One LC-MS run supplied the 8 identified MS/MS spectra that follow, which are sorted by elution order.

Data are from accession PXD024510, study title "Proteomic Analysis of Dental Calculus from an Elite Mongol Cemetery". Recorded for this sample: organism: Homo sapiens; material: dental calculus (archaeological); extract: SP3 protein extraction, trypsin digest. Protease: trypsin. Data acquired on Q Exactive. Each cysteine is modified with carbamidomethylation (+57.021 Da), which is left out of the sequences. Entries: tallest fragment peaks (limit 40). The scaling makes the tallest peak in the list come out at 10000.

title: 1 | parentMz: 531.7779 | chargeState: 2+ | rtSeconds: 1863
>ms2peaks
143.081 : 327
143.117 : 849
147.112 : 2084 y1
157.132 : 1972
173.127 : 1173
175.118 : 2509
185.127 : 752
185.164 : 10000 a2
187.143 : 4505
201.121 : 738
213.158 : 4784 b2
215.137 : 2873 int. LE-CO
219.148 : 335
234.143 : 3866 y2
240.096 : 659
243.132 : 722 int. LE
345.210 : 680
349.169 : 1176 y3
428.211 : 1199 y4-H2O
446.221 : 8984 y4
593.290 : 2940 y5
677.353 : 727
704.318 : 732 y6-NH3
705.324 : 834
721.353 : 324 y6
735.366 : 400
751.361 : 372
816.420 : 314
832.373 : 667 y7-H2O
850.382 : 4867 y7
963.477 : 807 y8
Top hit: VLEQFPN[Deamidated]SK
Confidence: 99%
PTMs: deamidation on N7

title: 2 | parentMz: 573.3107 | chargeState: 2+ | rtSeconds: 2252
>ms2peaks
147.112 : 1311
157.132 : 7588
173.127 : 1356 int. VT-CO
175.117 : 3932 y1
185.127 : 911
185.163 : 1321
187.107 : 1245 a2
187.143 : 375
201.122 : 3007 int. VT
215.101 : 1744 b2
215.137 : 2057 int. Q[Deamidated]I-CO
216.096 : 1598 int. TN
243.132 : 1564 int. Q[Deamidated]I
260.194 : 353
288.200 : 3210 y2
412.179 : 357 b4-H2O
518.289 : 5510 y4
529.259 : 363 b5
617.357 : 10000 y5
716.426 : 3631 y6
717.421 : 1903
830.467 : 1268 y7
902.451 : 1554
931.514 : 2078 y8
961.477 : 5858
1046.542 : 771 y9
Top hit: VDTNVVTQ[Deamidated]IR
Confidence: 98%
PTMs: deamidation on Q8

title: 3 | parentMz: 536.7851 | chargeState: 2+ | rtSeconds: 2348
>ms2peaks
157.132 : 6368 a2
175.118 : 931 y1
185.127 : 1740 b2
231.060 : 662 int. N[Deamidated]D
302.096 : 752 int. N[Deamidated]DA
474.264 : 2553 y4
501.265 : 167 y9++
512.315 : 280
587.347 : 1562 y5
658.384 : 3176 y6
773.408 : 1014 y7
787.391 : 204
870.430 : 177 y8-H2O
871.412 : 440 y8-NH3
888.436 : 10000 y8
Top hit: ALN[Deamidated]DALGIER
Confidence: 99%
PTMs: deamidation on N3

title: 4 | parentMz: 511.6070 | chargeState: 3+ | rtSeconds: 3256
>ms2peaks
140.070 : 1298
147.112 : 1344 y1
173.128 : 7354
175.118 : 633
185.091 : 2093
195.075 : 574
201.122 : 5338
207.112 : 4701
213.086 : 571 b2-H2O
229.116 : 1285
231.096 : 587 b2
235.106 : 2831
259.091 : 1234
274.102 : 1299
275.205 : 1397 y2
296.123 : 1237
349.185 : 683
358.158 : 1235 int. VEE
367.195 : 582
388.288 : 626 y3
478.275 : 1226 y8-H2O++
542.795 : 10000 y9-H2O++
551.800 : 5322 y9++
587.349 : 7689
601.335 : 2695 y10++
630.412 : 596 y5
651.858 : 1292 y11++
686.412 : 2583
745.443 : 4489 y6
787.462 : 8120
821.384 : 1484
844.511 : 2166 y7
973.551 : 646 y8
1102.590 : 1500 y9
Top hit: ETTVEEVN[Deamidated]EILKK
Confidence: 99%
PTMs: deamidation on N8

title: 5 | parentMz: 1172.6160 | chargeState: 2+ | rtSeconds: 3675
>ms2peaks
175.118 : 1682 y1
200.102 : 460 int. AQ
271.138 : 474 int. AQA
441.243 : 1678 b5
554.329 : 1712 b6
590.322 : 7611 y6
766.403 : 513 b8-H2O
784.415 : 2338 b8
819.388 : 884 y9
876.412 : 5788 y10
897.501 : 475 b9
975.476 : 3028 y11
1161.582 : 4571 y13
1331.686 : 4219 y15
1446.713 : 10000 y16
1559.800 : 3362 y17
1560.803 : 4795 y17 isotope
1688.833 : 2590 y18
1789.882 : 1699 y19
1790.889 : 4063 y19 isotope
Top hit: AVAQALTEIN[Deamidated]GISVVGGGDSASAVR at M+1
Confidence: 90%
PTMs: deamidation on N10

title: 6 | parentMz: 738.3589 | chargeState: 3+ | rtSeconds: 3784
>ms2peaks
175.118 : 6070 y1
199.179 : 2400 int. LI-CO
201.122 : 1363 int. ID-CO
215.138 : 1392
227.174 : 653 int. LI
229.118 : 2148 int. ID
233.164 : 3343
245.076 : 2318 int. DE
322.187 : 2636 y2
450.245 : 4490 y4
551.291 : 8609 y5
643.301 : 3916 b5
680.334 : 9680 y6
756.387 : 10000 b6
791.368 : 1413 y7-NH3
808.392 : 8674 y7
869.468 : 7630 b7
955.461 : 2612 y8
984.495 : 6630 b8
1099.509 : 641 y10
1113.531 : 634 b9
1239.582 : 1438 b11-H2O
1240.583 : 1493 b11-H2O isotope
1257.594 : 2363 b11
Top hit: DRIEELIDEGSFQETGAFR at M+1
Confidence: 99%
PTMs: none

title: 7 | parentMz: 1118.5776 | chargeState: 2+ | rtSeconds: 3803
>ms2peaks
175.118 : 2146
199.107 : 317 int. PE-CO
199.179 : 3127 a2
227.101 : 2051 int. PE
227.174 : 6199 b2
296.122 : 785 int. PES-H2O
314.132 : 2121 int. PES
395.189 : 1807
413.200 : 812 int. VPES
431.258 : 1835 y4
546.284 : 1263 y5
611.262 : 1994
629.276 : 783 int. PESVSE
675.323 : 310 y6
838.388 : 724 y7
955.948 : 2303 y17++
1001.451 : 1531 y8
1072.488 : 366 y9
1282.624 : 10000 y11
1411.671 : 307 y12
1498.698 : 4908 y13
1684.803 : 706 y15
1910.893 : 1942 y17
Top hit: IIVPESVSEPLAYYEN[Deamidated]NVAK
Confidence: 95%
PTMs: deamidation on N16

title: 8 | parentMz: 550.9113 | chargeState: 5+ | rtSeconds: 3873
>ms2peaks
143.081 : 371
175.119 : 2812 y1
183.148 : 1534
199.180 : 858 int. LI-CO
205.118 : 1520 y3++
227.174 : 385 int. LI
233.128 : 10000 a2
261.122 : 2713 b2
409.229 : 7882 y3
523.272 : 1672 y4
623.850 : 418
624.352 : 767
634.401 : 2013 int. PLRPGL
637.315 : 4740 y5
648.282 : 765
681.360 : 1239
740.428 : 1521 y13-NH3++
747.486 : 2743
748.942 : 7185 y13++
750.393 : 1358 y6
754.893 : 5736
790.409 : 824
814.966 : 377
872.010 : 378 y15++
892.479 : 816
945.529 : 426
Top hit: PYPIHIDATFVPLRPGLIINNPHR
Confidence: 90%
PTMs: none